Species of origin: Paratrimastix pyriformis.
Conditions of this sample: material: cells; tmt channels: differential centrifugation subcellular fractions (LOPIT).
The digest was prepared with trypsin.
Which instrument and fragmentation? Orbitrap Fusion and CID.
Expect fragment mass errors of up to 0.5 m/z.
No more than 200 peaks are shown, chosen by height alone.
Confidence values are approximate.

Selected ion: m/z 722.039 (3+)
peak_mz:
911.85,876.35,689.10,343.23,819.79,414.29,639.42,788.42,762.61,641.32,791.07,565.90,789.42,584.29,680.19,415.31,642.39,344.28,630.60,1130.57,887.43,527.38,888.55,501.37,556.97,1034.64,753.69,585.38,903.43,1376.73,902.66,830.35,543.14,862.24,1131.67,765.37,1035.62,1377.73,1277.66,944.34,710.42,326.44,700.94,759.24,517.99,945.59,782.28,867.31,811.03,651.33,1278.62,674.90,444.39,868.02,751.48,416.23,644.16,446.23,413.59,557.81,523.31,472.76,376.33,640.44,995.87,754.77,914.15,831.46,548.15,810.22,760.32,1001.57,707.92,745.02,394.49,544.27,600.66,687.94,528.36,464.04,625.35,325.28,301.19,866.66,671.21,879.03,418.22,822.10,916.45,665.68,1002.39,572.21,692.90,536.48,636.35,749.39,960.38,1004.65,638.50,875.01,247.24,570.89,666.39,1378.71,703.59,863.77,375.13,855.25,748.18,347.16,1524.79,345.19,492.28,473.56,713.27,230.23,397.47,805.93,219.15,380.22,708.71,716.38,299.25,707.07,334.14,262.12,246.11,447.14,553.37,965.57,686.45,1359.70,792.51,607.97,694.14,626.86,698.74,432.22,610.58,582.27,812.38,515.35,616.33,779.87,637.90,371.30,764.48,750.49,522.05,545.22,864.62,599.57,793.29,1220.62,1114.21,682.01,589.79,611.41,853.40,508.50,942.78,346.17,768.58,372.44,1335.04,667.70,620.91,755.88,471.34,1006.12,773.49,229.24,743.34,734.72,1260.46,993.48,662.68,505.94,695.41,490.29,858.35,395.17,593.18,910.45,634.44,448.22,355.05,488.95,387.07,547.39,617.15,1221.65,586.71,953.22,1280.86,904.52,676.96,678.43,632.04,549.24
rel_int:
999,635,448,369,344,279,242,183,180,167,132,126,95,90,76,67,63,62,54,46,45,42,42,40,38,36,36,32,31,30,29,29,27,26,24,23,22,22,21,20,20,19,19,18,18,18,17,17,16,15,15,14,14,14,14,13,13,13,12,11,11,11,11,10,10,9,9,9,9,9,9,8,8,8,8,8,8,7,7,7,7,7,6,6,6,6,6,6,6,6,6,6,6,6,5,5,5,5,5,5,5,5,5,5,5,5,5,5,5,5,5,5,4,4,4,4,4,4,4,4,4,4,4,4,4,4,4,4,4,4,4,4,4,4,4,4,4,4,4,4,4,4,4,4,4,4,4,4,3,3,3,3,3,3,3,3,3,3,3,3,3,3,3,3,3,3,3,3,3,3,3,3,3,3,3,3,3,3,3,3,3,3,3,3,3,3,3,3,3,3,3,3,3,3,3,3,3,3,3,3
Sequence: [TMT6plex]-NAQTDANGEFVFGGLAPAR 0.99
Mods: a TMT 6/10/11-plex tag on the N-terminus
Explained intensity: 79%
Taxon: Paratrimastix pyriformis
Peak annotations: y3 (343.23), b1 (344.28), y4 (414.29), b2 (415.31), b2 13C (416.23), b8++ (501.37), y5 (527.38), y5 13C (528.36), b9-H2O++ (556.97), b9++ (565.90), y6 (584.29), y6 13C (585.38), b10++ (639.42), y7 (641.32), y7 13C (642.39), b11++ (689.10), b12++ (762.61), y8 (788.42), y8 13C (789.42), b13++ (791.07), b14++ (819.79), b6 (830.35), b6 13C (831.46), b15++ (876.35), y9 (887.43), b16++ (911.85), y10 (1034.64), y10 13C (1035.62), b9 (1130.57), b9 13C (1131.67), b10 (1277.66), b10 13C (1278.62), b11 (1376.73), b11 13C (1377.73)